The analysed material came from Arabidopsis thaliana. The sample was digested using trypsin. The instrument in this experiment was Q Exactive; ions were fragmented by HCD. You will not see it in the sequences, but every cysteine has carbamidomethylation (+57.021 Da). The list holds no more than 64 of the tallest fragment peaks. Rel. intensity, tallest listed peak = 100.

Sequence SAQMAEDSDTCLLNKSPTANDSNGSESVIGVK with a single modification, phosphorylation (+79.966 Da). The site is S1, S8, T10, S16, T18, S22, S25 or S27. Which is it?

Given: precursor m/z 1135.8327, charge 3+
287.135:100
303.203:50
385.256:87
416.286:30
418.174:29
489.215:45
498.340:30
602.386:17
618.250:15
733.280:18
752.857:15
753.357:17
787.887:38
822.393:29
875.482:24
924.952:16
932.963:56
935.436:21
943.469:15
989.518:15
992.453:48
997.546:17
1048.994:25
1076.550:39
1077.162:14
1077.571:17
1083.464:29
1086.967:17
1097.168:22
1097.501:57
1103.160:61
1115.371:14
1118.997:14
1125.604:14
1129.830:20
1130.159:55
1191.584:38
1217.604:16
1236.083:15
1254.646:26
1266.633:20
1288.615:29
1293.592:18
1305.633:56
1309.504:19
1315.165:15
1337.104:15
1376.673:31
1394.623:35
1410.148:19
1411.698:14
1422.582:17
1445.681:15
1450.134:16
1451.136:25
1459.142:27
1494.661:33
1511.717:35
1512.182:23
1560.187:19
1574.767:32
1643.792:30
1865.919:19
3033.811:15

Take y(16)++ at 787.887 and y(16) at 1574.767: this evidence fits S16 and not T18. Supporting ion data: y(18)++ at 935.436, y(19)++ at 992.453 and y(20)++ at 1048.994. Fit: S16, not T10. Localization to S16 is in line with y(16)++ at 787.887, y(11) at 1076.550 and y(13) at 1305.633; localization to S22 is not. The site is S16, and the peptide is written SAQMAEDSDTCLLNKS[Phospho]PTANDSNGSESVIGVK.

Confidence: 0.99
Interpreted peaks: 287.135 b(3), 303.203 y(3), 416.286 y(4), 418.174 b(4), 489.215 b(5), 602.386 y(6), 618.250 b(6), 733.280 b(7), 787.887 y(16)++, 822.393 y(17)-H3PO4++, 875.482 y(9), 935.436 y(18)++, 943.469 y(19)-H3PO4++, 989.518 y(10), 992.453 y(19)++, 1048.994 y(20)++, 1076.550 y(11), 1103.160 precursor-H3PO4+++, 1129.830 precursor-H2O+++, 1130.159 precursor-NH3+++, 1191.584 y(12), 1236.083 y(23)++, 1288.615 y(13)-NH3, 1293.592 y(24)++, 1305.633 y(13), 1309.504 b(12), 1337.104 y(25)++, 1376.673 y(14), 1394.623 y(26)++, 1410.148 y(27)-H3PO4++, 1422.582 b(13), 1445.681 y(28)-H3PO4++, 1450.134 y(27)-H2O++, 1459.142 y(27)++, 1494.661 y(28)++, 1560.187 y(29)++, 1574.767 y(16), 1643.792 y(17)-H3PO4